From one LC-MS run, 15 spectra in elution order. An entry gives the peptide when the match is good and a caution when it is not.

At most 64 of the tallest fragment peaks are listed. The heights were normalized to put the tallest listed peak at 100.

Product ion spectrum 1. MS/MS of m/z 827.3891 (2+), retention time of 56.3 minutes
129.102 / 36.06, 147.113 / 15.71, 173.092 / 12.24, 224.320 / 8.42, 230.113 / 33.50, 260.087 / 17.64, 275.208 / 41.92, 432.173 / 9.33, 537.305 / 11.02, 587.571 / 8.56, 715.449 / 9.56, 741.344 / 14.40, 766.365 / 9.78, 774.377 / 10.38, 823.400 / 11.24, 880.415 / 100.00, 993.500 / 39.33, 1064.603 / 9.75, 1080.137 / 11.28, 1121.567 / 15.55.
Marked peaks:
147.11  y1+ +K
275.21  y2+ +K
537.31  y4+ +FD
766.37  y6+ +ND
823.40  y7+ +G
880.42  y8+ +G
993.50  y9+ +L
1121.57  y10+ +Q
741.34  y14++
173.09  b2+ +AT
432.17  b5+ +SGD
129.10  y1-H2O+
230.11  internal TQ
260.09  internal SGD
Candidate peptides:
#1 ATSGDTQLGGNDFDKK, high
Monoisotopic mass: 1652.7642 Da
Explained intensity: 86%
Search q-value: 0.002

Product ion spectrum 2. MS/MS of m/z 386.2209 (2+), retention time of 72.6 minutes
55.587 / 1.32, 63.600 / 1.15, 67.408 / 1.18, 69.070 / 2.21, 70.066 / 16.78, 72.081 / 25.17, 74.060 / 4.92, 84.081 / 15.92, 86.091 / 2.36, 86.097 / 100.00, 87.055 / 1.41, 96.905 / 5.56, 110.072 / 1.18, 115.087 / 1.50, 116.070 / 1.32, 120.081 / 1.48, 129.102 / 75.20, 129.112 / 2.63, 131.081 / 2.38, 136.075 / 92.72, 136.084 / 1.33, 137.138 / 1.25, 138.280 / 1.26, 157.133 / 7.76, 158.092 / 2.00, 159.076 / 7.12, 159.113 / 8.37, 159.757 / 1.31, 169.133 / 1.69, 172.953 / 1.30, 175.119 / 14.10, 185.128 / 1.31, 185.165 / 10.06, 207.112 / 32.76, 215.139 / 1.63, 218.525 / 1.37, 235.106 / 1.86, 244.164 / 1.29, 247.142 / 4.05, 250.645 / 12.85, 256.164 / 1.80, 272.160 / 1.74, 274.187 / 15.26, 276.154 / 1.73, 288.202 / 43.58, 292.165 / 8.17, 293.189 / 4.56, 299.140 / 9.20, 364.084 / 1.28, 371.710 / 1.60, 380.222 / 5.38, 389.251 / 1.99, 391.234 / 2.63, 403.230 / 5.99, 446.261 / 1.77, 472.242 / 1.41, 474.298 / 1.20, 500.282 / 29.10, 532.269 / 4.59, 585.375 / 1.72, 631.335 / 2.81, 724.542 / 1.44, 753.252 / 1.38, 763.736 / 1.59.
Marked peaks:
175.12  y1+ +R
288.20  y2+ +L
403.23  y3+ +D
500.28  y4+ +P
250.65  y4++
159.08  b2+ +AS
272.16  b3+ +L
158.09  y1-NH3+
131.08  a2+
244.16  a3+
70.07  imm(P)
86.10  imm(L/I)
129.11  imm(R)
Candidate peptides:
#1 ASLPDLR, medium

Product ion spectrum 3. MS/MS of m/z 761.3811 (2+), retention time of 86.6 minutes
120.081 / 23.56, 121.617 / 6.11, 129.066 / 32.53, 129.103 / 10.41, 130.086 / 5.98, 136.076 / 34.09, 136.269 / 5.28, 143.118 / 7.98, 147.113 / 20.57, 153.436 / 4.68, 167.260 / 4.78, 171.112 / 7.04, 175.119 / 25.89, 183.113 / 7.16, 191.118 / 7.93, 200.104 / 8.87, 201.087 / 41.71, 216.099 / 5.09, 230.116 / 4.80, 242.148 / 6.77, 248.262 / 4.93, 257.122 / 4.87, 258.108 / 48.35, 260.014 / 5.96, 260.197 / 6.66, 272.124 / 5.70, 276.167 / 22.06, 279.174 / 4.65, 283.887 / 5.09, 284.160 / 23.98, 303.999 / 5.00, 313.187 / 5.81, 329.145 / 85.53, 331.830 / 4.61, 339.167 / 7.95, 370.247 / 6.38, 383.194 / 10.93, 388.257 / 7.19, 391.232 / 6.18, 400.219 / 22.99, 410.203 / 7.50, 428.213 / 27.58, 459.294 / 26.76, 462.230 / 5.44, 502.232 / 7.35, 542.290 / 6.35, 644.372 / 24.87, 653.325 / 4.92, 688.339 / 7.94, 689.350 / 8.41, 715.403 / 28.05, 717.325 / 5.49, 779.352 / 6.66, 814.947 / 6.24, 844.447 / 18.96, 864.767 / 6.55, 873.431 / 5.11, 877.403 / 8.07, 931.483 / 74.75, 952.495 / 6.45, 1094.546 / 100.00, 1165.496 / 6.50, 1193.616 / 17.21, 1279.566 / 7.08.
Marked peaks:
147.11  y1+ +K
260.20  y2+ +I
388.26  y3+ +Q
459.29  y4+ +A
644.37  y6+ +GQ
715.40  y7+ +A
844.45  y8+ +E
931.48  y9+ +S
1094.55  y10+ +Y
1193.62  y11+ +V
129.07  b2+ +GA
258.11  b3+ +E
329.15  b4+ +A
428.21  b5+ +V
129.10  y1-H2O+
130.09  y1-NH3+
370.25  y3-H2O+
688.34  y13-H2O++
410.20  b5-H2O+
230.12  a3+
400.22  a5+
143.12  internal AV-CO
171.11  internal AV
200.10  internal QA
201.09  internal AE
242.15  internal QI
257.12  internal AGQ
272.12  internal AEA
313.19  internal AQI
136.08  imm(Y)
Candidate peptides:
#1 GAEAVYSEAGQAQIK, high
Monoisotopic mass: 1520.7471 Da
Explained intensity: 71%
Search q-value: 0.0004

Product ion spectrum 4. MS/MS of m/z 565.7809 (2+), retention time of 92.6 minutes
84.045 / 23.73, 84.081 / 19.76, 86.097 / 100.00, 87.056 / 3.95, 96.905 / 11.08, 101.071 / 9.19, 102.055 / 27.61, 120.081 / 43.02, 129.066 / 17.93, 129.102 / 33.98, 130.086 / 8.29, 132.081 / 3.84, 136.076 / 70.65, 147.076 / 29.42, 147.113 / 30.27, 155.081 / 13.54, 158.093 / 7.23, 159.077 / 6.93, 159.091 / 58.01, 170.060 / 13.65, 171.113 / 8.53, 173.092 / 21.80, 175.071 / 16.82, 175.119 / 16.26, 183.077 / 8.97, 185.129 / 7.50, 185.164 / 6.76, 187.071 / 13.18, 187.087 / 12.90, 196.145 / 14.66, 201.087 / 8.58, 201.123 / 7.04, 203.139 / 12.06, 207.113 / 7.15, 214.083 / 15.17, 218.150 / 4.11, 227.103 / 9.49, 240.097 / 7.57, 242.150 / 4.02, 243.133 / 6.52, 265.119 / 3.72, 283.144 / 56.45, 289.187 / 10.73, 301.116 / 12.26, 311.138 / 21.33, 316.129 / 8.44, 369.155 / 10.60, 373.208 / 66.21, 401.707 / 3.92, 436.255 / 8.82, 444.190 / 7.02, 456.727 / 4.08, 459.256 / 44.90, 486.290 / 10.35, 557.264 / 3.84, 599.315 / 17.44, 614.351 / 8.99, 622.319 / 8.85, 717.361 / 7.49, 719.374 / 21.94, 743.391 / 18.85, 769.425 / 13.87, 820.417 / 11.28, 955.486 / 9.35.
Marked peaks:
147.11  y1+ +K
459.26  y4+ +PNT
622.32  y5+ +Y
719.37  y6+ +P
820.42  y7+ +T
311.14  b2+ +FY
129.10  y1-H2O+
130.09  y1-NH3+
401.71  y7-H2O++
283.14  a2+
557.26  parent-NH3++
84.08  imm(K-NH3)
87.06  imm(N)
120.08  imm(F)
136.08  imm(Y)
Candidate peptides:
#1 FYTPYPNTK, fairly high
Monoisotopic mass: 1129.5444 Da
Explained intensity: 34%
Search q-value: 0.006
Another precursor seems to contribute: SSGEGIYFAAK (2+, m/z 565.28): b2+ 175.07, y2+ 218.15, y3+ 289.19, y4+ 436.26, y5+ 599.32, y7+ 769.43, y9+ 955.49

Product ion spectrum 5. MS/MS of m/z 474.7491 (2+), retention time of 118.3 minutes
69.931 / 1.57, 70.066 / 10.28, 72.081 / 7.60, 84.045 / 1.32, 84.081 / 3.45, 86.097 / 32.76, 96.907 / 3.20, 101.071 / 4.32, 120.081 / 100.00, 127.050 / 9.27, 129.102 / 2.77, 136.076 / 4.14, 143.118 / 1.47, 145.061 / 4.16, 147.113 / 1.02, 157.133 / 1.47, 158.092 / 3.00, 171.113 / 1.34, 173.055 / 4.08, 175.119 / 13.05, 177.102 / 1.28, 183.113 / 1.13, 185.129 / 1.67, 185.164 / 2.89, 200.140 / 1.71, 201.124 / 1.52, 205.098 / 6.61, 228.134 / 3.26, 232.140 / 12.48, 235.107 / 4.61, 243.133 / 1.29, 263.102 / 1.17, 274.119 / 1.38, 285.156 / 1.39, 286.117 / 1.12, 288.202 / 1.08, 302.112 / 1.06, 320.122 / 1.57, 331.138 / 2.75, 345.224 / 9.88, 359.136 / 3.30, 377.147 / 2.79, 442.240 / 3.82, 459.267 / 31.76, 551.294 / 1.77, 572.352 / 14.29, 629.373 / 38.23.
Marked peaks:
175.12  y1+ +R
232.14  y2+ +G
345.22  y3+ +I
459.27  y4+ +N
572.35  y5+ +L
629.37  y6+ +G
173.06  b2+ +GD
320.12  b3+ +F
377.15  b4+ +G
158.09  y1-NH3+
442.24  y4-NH3+
302.11  b3-H2O+
359.14  b4-H2O+
145.06  a2+
143.12  internal GL-CO
171.11  internal GL
177.10  internal FG-CO
200.14  internal LN-CO
205.10  internal FG
228.13  internal LN
235.11  internal DF-CO
263.10  internal DF
285.16  internal GLN
86.10  imm(L/I)
120.08  imm(F)
Candidate peptides:
#1 GDFGLNIGR, fairly high
#2 GDFGINIGR, very low
Leucine and isoleucine cannot be told apart here.
Monoisotopic mass: 947.4825 Da
Explained intensity: 82%

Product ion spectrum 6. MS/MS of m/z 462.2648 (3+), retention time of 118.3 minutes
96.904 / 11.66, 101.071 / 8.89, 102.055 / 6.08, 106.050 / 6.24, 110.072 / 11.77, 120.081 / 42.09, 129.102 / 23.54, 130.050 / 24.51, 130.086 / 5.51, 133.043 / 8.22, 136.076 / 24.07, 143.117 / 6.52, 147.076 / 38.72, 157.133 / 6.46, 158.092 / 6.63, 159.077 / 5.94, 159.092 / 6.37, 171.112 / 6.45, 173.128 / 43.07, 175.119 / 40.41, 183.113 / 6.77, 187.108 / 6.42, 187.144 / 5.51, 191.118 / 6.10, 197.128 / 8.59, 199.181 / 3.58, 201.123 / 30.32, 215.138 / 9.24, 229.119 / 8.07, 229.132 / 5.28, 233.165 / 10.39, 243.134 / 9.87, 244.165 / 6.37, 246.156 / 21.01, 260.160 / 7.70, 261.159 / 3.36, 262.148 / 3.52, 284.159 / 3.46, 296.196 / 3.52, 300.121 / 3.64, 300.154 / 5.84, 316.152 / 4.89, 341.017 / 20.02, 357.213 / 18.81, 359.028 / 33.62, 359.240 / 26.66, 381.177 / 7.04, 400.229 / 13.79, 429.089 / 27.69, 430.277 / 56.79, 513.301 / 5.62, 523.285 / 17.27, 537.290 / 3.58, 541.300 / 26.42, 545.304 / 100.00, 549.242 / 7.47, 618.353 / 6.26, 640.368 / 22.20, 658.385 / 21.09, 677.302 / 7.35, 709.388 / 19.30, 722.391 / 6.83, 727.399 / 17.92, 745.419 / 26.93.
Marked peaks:
175.12  y1+ +R
246.16  y2+ +A
359.24  y3+ +I
430.28  y4+ +A
545.30  y5+ +D
658.39  y6+ +L
745.42  y7+ +S
357.21  b3+ +KLD
541.30  b5+ +PS
640.37  b6+ +V
727.40  b7+ +S
158.09  y1-NH3+
229.13  y2-NH3+
523.29  b5-H2O+
262.15  b5-H2O++
709.39  b7-H2O+
513.30  a5+
173.13  internal SL-CO
183.11  internal SL-H2O
187.11  internal SV
201.12  internal SL
229.12  internal LD
284.16  internal PSV
300.12  internal DPS
300.15  internal LDA
316.15  internal SLD
Candidate peptides:
#1 KLDPSVSLDAIAR, high
Monoisotopic mass: 1383.7722 Da
Explained intensity: 55%
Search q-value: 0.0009

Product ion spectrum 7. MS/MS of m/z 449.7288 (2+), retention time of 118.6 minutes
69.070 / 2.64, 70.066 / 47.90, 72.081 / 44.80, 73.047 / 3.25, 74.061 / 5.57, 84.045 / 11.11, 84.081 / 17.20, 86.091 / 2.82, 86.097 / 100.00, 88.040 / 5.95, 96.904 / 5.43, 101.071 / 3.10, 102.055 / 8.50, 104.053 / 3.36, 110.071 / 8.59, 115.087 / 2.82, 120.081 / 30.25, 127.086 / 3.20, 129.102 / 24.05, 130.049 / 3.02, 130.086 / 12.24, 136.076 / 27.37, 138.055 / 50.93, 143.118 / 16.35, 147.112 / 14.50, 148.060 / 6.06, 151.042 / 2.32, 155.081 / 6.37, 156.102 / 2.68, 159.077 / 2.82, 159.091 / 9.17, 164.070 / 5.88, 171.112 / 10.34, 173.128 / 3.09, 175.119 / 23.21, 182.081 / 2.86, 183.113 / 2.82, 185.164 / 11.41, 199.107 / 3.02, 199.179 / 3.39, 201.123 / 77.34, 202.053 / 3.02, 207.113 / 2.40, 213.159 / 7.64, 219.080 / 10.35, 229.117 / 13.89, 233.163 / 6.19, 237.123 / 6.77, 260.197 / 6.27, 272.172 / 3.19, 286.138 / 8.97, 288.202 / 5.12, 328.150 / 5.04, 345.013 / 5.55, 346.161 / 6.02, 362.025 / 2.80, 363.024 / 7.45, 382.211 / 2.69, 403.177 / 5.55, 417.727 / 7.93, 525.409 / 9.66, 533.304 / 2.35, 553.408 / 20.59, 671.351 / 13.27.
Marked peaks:
147.11  y1+ +K
260.20  y2+ +L
533.30  y4+ +SW
219.08  b2+ +AM[+15.9949]
129.10  y1-H2O+
130.09  y1-NH3+
155.08  b2-CH4SO+
417.73  parent-CH4SO++
84.08  imm(K-NH3)
86.10  imm(L/I)
104.05  imm(M)
120.08  imm(F)
159.09  imm(W)
Candidate peptides:
#1 AM[+15.9949]FSWLK, low

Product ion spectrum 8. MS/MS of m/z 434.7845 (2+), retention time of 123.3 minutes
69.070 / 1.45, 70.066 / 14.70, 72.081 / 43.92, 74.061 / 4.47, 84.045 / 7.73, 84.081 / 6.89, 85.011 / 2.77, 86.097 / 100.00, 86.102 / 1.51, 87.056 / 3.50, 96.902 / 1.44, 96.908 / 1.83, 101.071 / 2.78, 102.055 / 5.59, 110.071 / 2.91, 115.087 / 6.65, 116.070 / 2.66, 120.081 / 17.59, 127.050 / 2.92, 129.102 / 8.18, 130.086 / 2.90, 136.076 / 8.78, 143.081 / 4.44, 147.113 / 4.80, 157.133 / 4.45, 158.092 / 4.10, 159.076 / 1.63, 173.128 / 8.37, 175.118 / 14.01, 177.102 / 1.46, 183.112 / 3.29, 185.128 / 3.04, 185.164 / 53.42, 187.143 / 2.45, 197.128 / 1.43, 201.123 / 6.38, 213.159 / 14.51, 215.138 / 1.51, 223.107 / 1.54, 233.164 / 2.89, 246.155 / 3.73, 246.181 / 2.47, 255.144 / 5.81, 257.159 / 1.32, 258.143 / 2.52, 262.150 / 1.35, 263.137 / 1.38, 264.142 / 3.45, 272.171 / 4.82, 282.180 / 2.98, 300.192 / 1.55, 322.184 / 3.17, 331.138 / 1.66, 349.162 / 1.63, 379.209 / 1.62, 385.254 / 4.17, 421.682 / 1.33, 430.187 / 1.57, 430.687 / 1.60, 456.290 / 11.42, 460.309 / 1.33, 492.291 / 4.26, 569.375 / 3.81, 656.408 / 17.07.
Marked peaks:
175.12  y1+ +R
272.17  y2+ +P
385.25  y3+ +L
456.29  y4+ +A
569.38  y5+ +I
300.19  b3+ +VVT
158.09  y1-NH3+
255.14  y2-NH3+
282.18  b3-H2O+
157.13  internal IA-CO
173.13  internal VT-CO
183.11  internal VT-H2O
185.13  internal IA
187.14  internal TI-CO
197.13  internal TI-H2O
201.12  internal VT
215.14  internal TI
70.07  imm(P)
72.08  imm(V)
74.06  imm(T)
86.10  imm(L/I)
Candidate peptides:
#1 VVTIALPR, medium

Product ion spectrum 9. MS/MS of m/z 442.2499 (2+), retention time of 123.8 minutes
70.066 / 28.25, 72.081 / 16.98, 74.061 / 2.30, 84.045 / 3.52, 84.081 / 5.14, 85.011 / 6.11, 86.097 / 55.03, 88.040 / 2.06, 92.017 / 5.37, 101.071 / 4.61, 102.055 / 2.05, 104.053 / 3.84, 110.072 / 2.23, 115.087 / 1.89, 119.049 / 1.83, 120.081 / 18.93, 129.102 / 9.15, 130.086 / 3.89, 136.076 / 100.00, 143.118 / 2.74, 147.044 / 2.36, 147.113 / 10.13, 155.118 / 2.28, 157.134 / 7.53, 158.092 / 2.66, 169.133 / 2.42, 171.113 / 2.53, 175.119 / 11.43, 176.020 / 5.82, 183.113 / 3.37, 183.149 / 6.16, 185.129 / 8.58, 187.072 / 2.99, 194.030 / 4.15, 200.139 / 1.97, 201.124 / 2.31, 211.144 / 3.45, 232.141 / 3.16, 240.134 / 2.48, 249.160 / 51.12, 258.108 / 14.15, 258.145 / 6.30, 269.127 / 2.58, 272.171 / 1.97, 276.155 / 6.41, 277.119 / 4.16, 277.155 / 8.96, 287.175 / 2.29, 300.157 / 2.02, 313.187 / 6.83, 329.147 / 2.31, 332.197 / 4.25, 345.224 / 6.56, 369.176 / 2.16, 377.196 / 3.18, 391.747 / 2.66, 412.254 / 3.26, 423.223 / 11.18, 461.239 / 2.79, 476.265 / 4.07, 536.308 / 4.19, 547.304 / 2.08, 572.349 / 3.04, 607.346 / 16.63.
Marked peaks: nothing assigned
Candidate peptides: no peptide assigned

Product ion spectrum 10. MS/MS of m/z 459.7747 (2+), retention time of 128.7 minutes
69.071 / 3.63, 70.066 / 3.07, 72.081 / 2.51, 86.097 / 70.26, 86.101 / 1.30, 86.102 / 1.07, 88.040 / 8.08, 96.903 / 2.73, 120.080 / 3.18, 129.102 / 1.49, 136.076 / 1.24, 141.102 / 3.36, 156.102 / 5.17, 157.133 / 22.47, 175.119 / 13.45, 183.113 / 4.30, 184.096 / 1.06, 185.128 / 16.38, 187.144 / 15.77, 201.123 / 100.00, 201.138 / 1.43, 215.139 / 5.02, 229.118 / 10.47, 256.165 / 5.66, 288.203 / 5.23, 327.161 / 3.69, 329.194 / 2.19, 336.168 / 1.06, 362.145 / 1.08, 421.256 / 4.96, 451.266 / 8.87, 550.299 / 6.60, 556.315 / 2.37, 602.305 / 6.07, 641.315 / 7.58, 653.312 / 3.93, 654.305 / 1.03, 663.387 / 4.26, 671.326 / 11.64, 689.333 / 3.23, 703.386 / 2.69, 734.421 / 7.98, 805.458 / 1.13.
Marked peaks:
175.12  y1+ +R
288.20  y2+ +L
550.30  y4+ +FD
663.39  y5+ +L
734.42  y6+ +A
185.13  b2+ +AL
256.17  b3+ +A
157.13  a2+
451.27  parent-NH3++
201.12  internal DL-CO
229.12  internal DL
86.10  imm(L/I)
88.04  imm(D)
120.08  imm(F)
Candidate peptides:
#1 ALALFDLR, medium

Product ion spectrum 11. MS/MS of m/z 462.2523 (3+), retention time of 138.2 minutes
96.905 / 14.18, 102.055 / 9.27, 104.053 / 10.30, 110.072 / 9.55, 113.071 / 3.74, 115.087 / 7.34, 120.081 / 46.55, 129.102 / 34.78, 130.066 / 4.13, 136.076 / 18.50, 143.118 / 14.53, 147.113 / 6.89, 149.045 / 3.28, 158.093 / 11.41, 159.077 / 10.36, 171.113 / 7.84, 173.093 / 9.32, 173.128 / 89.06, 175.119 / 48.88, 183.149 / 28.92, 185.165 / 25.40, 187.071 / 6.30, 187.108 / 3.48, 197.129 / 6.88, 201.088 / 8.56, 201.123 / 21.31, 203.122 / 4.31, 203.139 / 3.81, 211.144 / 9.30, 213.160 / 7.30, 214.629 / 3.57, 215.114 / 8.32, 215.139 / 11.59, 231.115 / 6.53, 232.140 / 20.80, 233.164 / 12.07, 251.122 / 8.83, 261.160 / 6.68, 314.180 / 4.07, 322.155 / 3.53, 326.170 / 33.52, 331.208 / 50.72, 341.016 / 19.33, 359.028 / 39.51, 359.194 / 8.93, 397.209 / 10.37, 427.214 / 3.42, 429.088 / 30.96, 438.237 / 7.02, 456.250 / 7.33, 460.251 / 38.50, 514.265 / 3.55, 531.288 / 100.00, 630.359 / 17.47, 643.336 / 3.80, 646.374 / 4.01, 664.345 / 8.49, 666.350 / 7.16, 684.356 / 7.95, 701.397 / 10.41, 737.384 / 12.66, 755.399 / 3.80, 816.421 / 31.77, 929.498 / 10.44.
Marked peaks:
175.12  y1+ +R
331.21  y3+ +GV
460.25  y4+ +E
816.42  y8+
929.50  y9+ +I
201.12  b2+ +SL
359.19  b4+ +GT
456.25  b5+ +P
158.09  y1-NH3+
314.18  y3-NH3+
438.24  b5-H2O+
173.13  a2+
102.06  imm(E)
Candidate peptides:
#1 SLGTPIEAVGEGVR, medium

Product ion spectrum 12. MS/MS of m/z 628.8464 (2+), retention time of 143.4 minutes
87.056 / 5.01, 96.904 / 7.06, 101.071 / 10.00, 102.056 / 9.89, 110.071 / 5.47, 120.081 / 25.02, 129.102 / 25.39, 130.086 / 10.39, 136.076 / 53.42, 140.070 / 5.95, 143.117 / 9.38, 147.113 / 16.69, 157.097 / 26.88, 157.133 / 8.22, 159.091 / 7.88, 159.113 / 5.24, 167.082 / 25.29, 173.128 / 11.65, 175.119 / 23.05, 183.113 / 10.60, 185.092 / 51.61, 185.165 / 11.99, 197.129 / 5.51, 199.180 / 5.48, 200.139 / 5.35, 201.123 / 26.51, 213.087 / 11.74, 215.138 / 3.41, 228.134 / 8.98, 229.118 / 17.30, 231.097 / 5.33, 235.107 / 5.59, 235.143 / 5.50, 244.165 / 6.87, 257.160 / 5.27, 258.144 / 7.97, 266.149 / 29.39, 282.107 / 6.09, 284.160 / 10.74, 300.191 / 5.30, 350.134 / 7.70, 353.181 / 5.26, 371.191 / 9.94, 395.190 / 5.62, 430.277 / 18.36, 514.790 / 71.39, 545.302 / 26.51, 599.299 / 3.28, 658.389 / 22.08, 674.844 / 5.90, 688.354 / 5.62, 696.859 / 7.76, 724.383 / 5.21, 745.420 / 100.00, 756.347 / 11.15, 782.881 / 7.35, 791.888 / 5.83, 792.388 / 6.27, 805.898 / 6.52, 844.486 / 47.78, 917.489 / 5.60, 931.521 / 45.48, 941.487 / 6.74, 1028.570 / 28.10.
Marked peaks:
175.12  y1+ +R
430.28  y4+ +AIA
545.30  y5+ +D
658.39  y6+ +L
745.42  y7+ +S
844.49  y8+ +V
931.52  y9+ +S
1028.57  y10+ +P
514.79  y10++
229.12  b2+ +LD
599.30  b6+
395.19  b4-H2O+
201.12  a2+
157.10  internal PS-CO
167.08  internal PS-H2O
185.09  internal PS
213.09  internal DP
266.15  internal PSV-H2O
284.16  internal PSV
300.19  internal VSL
371.19  internal PSVS
Candidate peptides:
#1 LDPSVSLDAIAR, high
Monoisotopic mass: 1255.6772 Da
Explained intensity: 60%
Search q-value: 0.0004

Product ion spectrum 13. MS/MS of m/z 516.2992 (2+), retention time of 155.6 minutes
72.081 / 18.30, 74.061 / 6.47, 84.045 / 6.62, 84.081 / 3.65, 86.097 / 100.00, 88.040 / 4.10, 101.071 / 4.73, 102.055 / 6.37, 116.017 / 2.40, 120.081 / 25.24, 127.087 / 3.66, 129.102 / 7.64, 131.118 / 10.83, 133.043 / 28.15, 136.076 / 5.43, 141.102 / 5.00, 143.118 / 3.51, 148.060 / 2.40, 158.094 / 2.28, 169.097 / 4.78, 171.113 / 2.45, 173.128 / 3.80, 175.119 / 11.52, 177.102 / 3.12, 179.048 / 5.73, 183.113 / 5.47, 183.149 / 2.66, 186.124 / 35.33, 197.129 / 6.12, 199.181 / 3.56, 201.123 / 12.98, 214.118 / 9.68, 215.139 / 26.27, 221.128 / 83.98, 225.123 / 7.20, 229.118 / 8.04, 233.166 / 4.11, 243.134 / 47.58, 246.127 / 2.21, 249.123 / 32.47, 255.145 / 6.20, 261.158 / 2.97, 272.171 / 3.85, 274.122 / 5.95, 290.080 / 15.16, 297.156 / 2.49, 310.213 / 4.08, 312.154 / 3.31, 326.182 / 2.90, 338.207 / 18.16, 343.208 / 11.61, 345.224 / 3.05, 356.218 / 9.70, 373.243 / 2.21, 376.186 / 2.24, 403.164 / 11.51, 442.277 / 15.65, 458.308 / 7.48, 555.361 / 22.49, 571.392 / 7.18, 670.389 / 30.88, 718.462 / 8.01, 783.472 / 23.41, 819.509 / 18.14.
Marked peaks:
175.12  y1+ +R
272.17  y2+ +P
442.28  y4+ +GL
555.36  y5+ +L
783.47  y7+ +DL
249.12  b2+ +TF
158.09  y1-NH3+
255.15  y2-NH3+
74.06  a1+
221.13  a2+
143.12  internal LG-CO
171.11  internal LG
201.12  internal DL-CO
229.12  internal DL
376.19  internal FDL
86.10  imm(L/I)
88.04  imm(D)
120.08  imm(F)
Candidate peptides:
#1 TFDLLGLPR, fairly high
Monoisotopic mass: 1030.5811 Da
Explained intensity: 46%
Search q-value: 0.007

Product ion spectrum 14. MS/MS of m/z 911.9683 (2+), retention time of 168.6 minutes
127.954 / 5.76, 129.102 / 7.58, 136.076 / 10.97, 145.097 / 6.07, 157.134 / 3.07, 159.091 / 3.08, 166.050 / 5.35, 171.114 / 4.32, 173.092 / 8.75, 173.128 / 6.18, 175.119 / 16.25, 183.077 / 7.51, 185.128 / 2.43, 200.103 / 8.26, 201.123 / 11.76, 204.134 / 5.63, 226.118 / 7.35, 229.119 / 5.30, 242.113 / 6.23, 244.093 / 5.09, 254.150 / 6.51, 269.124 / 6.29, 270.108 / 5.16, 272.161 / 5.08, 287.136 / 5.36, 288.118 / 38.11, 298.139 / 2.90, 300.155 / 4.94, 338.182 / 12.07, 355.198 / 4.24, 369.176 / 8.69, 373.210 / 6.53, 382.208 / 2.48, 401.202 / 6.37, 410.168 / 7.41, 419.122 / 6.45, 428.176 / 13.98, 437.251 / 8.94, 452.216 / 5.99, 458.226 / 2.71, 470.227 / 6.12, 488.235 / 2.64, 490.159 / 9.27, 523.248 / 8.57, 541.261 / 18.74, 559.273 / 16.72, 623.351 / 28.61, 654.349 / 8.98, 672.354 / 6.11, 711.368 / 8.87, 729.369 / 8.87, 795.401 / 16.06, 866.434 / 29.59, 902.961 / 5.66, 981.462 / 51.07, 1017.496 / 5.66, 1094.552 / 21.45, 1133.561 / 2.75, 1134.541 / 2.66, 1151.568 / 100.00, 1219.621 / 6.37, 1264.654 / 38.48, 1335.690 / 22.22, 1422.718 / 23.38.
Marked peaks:
175.12  y1+ +R
981.46  y8+
1094.55  y9+ +L
1335.69  y11+ +QI
1422.72  y12+ +S
288.12  b3+ +ASE
401.20  b4+ +I
488.24  b5+ +S
729.37  b7+ +QI
458.23  y4-H2O+
270.11  b3-H2O+
470.23  b5-H2O+
711.37  b7-H2O+
902.96  parent-H2O++
136.08  imm(Y)
Candidate peptides:
#1 ASEISQILREGYDVSR, low

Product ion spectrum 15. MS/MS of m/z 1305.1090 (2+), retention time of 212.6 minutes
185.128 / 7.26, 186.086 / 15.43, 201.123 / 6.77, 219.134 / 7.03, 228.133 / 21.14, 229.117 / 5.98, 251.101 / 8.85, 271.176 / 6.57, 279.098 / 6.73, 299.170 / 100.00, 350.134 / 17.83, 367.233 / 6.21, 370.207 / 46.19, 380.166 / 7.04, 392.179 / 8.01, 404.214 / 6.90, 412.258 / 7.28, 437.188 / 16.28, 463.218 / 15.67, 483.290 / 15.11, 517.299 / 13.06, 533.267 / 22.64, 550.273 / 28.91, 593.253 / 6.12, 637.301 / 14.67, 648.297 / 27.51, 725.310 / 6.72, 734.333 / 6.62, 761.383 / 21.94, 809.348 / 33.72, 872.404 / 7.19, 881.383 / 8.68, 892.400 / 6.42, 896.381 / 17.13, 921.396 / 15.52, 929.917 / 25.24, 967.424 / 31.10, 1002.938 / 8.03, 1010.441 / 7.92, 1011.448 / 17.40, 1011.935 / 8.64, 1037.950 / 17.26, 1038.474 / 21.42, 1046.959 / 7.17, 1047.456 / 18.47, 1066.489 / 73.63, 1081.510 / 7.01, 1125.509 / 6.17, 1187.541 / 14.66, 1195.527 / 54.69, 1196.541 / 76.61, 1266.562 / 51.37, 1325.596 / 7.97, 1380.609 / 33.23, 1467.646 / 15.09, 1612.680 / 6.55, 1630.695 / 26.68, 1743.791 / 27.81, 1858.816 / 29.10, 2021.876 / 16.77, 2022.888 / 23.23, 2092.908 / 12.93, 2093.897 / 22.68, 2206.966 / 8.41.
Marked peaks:
219.13  y2+ +LS
404.21  y4+ +NA
517.30  y5+ +I
186.09  b2+ +AN
380.17  b4+ +HG
1467.65  b15+
734.33  b15++
1630.70  b16+ +Y
1743.79  b17+ +I
872.40  b17++
1858.82  b18+ +D
929.92  b18++
2021.88  b19+ +Y
1011.45  b19++
2092.91  b20+ +A
1046.96  b20++
201.12  y2-H2O+
725.31  b15-H2O++
1612.68  b16-H2O+
921.40  b18-NH3++
1002.94  b19-NH3++
1037.95  b20-H2O++
1187.54  b23-NH3++
299.17  internal AIN
350.13  internal DYA
370.21  internal AINA
392.18  internal YID
412.26  internal INAL
463.22  internal IDYA
2022.89  b19+ M+1
2093.90  b20+ M+1
Candidate peptides:
#1 ANHGLTGDAATETNNYIDYAINALS, fairly high
Monoisotopic mass: 2608.2041 Da
Explained intensity: 45%
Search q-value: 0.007

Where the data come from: The enzyme used for digestion was trypsin. Measured on Q Exactive (HCD).